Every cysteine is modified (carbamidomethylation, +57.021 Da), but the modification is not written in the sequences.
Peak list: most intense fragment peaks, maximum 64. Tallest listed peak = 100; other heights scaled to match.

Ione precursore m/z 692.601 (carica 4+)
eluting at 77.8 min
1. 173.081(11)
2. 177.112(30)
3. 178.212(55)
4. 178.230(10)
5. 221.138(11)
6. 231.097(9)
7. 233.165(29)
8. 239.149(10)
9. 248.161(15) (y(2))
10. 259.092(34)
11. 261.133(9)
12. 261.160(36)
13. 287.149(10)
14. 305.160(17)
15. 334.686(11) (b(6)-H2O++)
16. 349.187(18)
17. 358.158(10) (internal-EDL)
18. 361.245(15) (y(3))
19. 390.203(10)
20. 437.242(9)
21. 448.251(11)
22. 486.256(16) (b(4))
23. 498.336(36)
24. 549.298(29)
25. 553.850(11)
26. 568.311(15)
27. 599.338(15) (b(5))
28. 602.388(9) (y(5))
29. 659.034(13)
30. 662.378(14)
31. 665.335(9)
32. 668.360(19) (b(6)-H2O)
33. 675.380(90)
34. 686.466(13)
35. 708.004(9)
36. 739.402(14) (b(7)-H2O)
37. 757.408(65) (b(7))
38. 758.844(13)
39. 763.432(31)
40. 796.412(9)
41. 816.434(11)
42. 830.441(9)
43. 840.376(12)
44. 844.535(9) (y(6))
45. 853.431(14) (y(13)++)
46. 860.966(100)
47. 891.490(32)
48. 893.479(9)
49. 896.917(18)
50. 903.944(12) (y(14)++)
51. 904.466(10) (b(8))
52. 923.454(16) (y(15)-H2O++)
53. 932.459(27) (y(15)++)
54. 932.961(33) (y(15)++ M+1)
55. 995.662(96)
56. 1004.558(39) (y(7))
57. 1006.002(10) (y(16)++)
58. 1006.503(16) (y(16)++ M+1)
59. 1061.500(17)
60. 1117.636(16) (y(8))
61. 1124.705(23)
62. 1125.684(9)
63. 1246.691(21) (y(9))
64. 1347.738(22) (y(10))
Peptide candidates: {"KEDLISAFGTDDQTEICK[GG]QILTK": 0.99}
Mods: a diglycine remnant of ubiquitin on K18
Monoisotopic mass: 2766.3746 Da
Cleavages seen: 14 of 22
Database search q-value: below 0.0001
Protein match: Ribosome maturation protein SBDS (SBDS, Q9Y3A5)
Residues the ladder does not order: K1-L4, S6-A7, D11-Q13, Q19-I20, T22-K23

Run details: In terms of species, the sample is from Homo sapiens. The study maps ubiquitylation sites in the ubiquitin ligase mysterin by ubiquitin remnant (K-ε-GG) profiling. HEK293T cells transiently expressed FLAG-tagged wild-type mysterin or its RING finger, RZ finger, ATPase, or combined mutants, or an empty mock control, each in duplicate. Sample details: strain: HEK293T; material: cells; genotype: mysterin RING finger mutant (H4014N) overexpression; extract: K-ε-GG ubiquitin remnant peptide enrichment. Cleavage enzyme: trypsin. Fragmentation by HCD; spectra measured on Orbitrap Fusion Lumos.